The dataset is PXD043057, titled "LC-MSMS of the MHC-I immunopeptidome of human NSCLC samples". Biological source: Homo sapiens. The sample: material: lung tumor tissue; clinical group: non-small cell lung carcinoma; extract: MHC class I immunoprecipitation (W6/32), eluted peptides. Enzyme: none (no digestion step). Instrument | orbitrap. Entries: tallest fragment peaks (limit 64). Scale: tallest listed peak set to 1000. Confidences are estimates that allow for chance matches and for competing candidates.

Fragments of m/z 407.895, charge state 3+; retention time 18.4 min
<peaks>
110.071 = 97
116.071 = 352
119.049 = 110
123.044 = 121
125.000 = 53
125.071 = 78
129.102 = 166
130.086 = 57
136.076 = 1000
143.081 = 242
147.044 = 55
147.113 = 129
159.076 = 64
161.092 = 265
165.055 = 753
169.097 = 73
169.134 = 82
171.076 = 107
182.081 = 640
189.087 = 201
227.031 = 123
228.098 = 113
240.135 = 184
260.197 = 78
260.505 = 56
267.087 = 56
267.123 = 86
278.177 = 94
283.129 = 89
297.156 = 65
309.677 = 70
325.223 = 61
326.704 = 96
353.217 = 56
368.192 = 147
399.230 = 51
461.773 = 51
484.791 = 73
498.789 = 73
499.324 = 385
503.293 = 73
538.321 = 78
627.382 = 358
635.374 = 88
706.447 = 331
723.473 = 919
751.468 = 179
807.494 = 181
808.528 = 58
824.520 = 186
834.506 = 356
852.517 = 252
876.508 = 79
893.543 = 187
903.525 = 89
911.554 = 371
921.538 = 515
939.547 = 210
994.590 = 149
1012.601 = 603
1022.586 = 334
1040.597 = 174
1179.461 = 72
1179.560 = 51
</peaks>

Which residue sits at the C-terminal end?
Y (tyrosine).

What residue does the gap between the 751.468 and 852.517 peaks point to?
They sit 101.049 apart, and that matches threonine (T) (residue mass 101.048).

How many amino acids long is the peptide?
A total of 10 residues.

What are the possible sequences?
RRKNPVTSTY
Chance of being right: 99%

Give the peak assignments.
| m/z | ion |
|---|---|
| 136.076 | Imm-Y |
| 182.081 | y1+ |
| 278.177 | b4++ |
| 283.129 | y2+ |
| 326.704 | b5++ |
| 538.321 | b4-NH3+ |
| 635.374 | b5-NH3+ |
| 723.473 | a6+ |
| 751.468 | b6+ |
| 824.520 | a7+ |
| 834.506 | b7-H2O+ |
| 852.517 | b7+ |
| 911.554 | a8+ |
| 921.538 | b8-H2O+ |
| 939.547 | b8+ |
| 1012.601 | a9+ |
| 1022.586 | b9-H2O+ |
| 1040.597 | b9+ |